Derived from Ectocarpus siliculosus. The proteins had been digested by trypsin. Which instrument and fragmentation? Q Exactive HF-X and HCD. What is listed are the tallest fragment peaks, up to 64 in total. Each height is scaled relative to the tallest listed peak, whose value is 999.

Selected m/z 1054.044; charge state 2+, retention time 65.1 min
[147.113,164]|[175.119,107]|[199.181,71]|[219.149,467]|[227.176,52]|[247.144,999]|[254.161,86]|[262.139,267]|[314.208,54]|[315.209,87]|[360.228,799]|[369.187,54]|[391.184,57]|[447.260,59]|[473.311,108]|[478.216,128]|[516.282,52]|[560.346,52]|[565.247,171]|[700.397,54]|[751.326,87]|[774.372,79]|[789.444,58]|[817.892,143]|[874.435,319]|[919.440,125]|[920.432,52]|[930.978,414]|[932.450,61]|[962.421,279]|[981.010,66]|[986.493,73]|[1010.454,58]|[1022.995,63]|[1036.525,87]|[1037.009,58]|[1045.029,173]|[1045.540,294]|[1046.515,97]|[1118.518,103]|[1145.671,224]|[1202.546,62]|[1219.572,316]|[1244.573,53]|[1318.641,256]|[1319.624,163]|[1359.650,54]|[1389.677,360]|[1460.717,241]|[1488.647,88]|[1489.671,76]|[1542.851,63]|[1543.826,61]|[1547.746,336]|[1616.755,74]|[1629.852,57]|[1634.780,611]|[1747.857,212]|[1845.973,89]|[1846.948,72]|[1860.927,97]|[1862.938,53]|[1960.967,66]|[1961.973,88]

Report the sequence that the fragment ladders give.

For the precursor at m/z 1054.044 in charge state 2+, the neutral mass is 2106.073 Da.

The y ladder begins at 19.018 (water plus a proton) and is read from the C-terminus:
y1 147.113: +128.095 = K
y2 262.139: +115.026 = D
y3 391.184: +129.045 = E
y4 478.216: +87.032 = S
y5 565.247: +87.031 = S
y6 751.326: +186.079 = W
y8 962.421: +211.095 = tentatively N + P, order unknown
y9 1118.518: +156.097 = R
y10 1219.572: +101.054 = T
y11 1318.641: +99.069 = V
y12 1389.677: +71.036 = A
y13 1460.717: +71.040 = A
y14 1547.746: +87.029 = S
y15 1634.780: +87.034 = S
y16 1747.857: +113.077 = L/I
y17 1860.927: +113.070 = L/I
The last y ion falls 246.15 short of MH+, which corresponds to tentatively F + V, order unknown

b ions in order from the N-terminus, measured from a proton (1.007):
b2 247.144: +246.137 = tentatively F + V, order unknown
b3 360.228: +113.084 = L/I
b4 473.311: +113.083 = L/I
b5 560.346: +87.035 = S
b(n) 789.444: +229.098 = tentatively Q + T, order unknown
b(n) 1145.671: +356.227 = unidentified residues
b(n) 1542.851: +397.180 = unidentified residues
b(n) 1845.973: +303.122 = tentatively M(+15.99) + R, order unknown
Last b -> MH+ - H2O (whole peptide): 243.10 = tentatively D + Q, or E + N, or G + W, order unknown

From these steps alone: <246.137>LLSSAAVTR<211.095>WSSEDK. Mass does not tell L from I, so L stands for either.

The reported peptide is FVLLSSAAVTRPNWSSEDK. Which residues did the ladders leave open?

246.137: FV, 246.137 by calculation
211.095: PN, 211.096 by calculation
Its calculated mass is 2106.075 Da, and the precursor gives 2106.073.

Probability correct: 0.99
Assignments:
ion	m/z
y_1	147.11
y_2	262.14
y_3	391.18
y_4	478.22
y_5	565.25
y_6	751.33
y_8	962.42
y_9	1118.52
y_10	1219.57
y_11	1318.64
y_12	1389.68
y_13	1460.72
y_14	1547.75
y_14++	774.37
y_15	1634.78
y_15++	817.89
y_16	1747.86
y_16++	874.44
y_17	1860.93
y_17++	930.98
b_2	247.14
b_3	360.23
b_4	473.31
b_5	560.35
b_8	789.44
b_11	1145.67
b_14	1542.85
b_17	1845.97
b_18	1960.97
y_10-NH3	1202.55
y_15-H2O	1616.76
b_7-H2O	700.40
a_2	219.15
precursor-H2O++	1045.03
precursor-NH3++	1045.54
int(LL-CO)	199.18
int(LL)	227.18
int(RP)	254.16
int(LLS)	314.21
b_18 isotope	1961.97